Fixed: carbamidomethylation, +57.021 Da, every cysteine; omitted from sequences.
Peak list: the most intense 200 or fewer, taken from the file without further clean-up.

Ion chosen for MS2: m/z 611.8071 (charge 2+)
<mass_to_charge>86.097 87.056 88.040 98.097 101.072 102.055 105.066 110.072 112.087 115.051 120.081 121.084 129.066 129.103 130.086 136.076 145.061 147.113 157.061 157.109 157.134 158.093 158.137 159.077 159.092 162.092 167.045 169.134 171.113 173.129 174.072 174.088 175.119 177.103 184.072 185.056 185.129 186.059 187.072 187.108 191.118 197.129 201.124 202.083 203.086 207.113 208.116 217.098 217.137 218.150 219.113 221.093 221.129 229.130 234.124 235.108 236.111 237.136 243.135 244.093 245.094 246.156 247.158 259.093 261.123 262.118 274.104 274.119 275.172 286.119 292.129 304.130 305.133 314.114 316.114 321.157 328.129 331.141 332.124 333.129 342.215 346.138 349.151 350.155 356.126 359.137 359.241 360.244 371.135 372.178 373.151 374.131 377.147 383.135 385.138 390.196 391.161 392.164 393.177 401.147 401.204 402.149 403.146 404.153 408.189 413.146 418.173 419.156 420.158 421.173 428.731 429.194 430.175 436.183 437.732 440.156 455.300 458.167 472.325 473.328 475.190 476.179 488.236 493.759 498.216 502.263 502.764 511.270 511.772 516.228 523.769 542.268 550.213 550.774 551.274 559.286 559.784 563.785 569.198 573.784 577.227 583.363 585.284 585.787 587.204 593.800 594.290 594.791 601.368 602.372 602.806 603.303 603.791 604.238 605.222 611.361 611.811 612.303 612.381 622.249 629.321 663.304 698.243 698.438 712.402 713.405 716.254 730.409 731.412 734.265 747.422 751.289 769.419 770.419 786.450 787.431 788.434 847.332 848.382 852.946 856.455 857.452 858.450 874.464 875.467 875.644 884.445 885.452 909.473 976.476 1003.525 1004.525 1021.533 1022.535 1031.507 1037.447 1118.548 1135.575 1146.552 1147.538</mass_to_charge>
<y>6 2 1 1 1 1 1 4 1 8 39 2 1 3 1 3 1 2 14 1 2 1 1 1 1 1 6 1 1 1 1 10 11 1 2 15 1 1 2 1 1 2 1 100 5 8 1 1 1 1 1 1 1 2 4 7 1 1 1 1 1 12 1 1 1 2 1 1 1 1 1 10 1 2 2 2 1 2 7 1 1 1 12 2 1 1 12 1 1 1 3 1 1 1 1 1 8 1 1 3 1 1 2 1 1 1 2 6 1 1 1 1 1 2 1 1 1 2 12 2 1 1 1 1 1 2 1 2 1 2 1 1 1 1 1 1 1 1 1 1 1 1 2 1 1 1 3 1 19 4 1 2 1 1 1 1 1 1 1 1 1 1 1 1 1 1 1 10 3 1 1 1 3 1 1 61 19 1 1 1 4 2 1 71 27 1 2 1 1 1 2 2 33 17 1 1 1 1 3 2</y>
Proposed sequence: SNFSGEEIIAR
Est. probability: 99%
Modifications: none | Monoisotopic mass: 1221.5990 Da | Intensity explained: 82% | Bonds covered: 10 of 10 | From protein: Fatty acid oxidation complex subunit alpha (fadB, Q7MZ92) | Location: 620-630 | Neutral mass: 1221.600 Da
Annotation:
mz,ion
86.097,immonium L/I
87.056,immonium N
102.055,immonium E
112.087,immonium R-NH3
120.081,immonium F
121.084,immonium F iso1
145.061,SG internal
157.109,y1-H2O
157.134,IA-CO internal
158.093,y1-NH3
159.077,GE-CO internal
174.088,a2
175.119,y1
184.072,b2-H2O
185.056,b2-NH3
185.129,IA internal
186.059,b2-NH3 iso1
187.072,GE internal
202.083,b2
203.086,b2 iso1
207.113,FS-CO internal
208.116,FS-CO internal iso1
217.098,FS-H2O internal
229.130,y2-NH3
234.124,NF-CO internal
235.108,FS internal
236.111,FS internal iso1
243.135,EI internal
246.156,y2
247.158,y2 iso1
259.093,EE internal
262.118,NF internal
274.104,SGE internal
274.119,FSG-H2O internal
292.129,FSG internal
316.114,GEE internal
321.157,a3
331.141,b3-H2O
332.124,b3-NH3
333.129,b3-NH3 iso1
342.215,y3-NH3
349.151,b3
350.155,b3 iso1
359.241,y3
360.244,y3 iso1
372.178,EEI internal
403.146,SGEE internal
404.153,SGEE internal iso1
408.189,a4
418.173,b4-H2O
419.156,b4-NH3
420.158,b4-NH3 iso1
421.173,FSGE internal
428.731,y8-H2O++
429.194,GEEI internal
436.183,b4
437.732,y8++
455.300,y4-NH3
472.325,y4
473.328,y4 iso1
475.190,b5-H2O
476.179,b5-NH3
502.263,y9-H2O++
502.764,y9-H2O++ iso1
511.270,y9++
511.772,y9++ iso1
559.286,y10-H2O++
559.784,y10-H2O++ iso1
583.363,y5-H2O
601.368,y5
602.372,y5 iso1
602.806,precursor-H2O++
604.238,b6-H2O
605.222,b6-NH3
611.811,precursor++
612.303,precursor++ iso1
622.249,b6
712.402,y6-H2O
713.405,y6-H2O iso1
730.409,y6
731.412,y6 iso1
734.265,b7-NH3
751.289,b7
769.419,y7-H2O
770.419,y7-H2O iso1
787.431,y7
788.434,y7 iso1
856.455,y8-H2O
857.452,y8-H2O iso1
858.450,y8-H2O iso2
874.464,y8
875.467,y8 iso1
1003.525,y9-H2O
1004.525,y9-H2O iso1
1021.533,y9
1022.535,y9 iso1
1118.548,y10-NH3
1135.575,y10

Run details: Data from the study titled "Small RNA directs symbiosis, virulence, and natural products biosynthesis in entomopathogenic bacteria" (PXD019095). Species sampled: Photorhabdus laumondii. The proteins had been digested by trypsin. Instrument: Q Exactive.